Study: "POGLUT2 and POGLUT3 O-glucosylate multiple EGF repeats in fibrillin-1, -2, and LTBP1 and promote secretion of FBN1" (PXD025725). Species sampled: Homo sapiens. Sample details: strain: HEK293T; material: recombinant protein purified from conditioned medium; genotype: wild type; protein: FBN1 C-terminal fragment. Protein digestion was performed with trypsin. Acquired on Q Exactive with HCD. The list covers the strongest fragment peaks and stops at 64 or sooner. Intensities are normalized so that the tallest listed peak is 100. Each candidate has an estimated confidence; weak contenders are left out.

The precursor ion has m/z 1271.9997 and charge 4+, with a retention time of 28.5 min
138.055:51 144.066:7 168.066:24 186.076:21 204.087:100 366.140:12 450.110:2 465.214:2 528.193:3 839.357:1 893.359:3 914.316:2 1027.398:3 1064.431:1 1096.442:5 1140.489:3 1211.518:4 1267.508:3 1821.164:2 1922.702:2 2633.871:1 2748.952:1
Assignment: no confident match
Neutral mass: 5083.970 Da